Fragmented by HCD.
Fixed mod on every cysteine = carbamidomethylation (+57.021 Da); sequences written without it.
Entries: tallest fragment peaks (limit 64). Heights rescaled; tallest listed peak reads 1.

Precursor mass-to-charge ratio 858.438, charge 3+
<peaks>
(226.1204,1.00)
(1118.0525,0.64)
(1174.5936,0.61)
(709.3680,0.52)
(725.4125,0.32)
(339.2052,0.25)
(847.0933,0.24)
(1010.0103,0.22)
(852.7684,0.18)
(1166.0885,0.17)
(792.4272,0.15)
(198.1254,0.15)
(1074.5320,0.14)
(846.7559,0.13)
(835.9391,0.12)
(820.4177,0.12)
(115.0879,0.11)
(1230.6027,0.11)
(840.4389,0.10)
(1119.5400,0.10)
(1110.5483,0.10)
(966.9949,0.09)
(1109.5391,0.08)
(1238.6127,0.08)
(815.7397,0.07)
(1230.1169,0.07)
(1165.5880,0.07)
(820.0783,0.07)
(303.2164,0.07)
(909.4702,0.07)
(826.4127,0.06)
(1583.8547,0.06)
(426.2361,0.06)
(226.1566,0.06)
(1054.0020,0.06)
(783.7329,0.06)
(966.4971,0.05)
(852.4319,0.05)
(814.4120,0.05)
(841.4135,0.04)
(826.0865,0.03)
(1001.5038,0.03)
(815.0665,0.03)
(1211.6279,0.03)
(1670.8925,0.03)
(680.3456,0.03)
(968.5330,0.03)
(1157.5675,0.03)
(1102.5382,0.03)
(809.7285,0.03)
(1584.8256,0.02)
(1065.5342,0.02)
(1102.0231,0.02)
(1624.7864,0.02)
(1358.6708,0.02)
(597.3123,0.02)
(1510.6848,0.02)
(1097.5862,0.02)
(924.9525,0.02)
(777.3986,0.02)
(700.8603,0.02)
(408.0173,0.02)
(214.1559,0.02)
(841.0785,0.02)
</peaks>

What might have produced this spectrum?
PQISESNFSPKFNEKDGHVERK
How sure: near certain, 99%

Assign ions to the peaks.
303.22 -> y2; 725.41 -> y6; 840.44 -> y7; 968.53 -> y8; 1097.59 -> y9; 1211.63 -> y10; 1358.67 -> y11; 1583.85 -> y13; 792.43 -> y13++; 1670.89 -> y14; 835.94 -> y14++; 909.47 -> y15++; 966.50 -> y16++; 1010.01 -> y17++; 1074.53 -> y18++; 1118.05 -> y19++; 1174.59 -> y20++; 1238.61 -> y21++; 826.09 -> y21+++; 226.12 -> b2; 339.21 -> b3; 426.24 -> b4; 924.95 -> b16++; 597.31 -> y10-H2O++; 1001.50 -> y17-NH3++; 1065.53 -> y18-H2O++; 1109.54 -> y19-NH3++; 1165.59 -> y20-H2O++; 1166.09 -> y20-NH3++; 1230.12 -> y21-NH3++; 198.13 -> a2; 852.43 -> parent-H2O+++; 852.77 -> parent-NH3+++; 226.16 -> int(PK); 966.99 -> y16++ iso1